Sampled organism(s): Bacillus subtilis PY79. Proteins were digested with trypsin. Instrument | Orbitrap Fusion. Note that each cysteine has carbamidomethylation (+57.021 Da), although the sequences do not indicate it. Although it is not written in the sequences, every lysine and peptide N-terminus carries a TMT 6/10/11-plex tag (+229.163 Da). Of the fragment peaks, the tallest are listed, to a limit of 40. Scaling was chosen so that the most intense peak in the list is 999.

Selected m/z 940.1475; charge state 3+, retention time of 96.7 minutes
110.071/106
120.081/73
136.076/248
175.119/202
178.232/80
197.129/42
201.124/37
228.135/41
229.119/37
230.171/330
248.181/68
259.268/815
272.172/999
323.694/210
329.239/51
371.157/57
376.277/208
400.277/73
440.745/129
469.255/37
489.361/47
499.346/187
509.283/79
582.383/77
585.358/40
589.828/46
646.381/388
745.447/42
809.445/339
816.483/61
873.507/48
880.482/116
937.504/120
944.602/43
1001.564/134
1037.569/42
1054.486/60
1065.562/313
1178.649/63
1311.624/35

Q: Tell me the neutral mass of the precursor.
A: First m/z − 1.00728, then × 3: 2817.421 Da.

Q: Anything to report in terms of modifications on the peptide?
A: Yes, this peptide carries oxidation on M4.

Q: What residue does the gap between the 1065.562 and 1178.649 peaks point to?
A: Gap 113.087: leucine or isoleucine (L/I), residue mass 113.084.

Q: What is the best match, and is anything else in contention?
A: VAVM[Oxidation]YAGQIVETGTVDEIFYDPR
Match probability: 0.99

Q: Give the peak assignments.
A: 120.081 [Imm-F], 136.076 [Imm-Y], 175.119 [y1], 201.124 [int(TV)], 229.119 [int(VE)], 230.171 [intact tag], 272.172 [y2], 329.239 [b1], 400.277 [b2], 499.346 [b3], 582.383 [b4-CH4SO], 646.381 [b4], 745.447 [b5-CH4SO], 809.445 [b5], 816.483 [b6-CH4SO], 873.507 [b7-CH4SO], 880.482 [b6], 937.504 [b7], 1001.564 [b8-CH4SO], 1037.569 [a8], 1054.486 [y8], 1065.562 [b8], 1178.649 [b9], 1311.624 [y11]

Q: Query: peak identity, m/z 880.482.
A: The peak at m/z 880.482 belongs to b6, i.e. the first 6 residues (VAVMYA), charge 1+.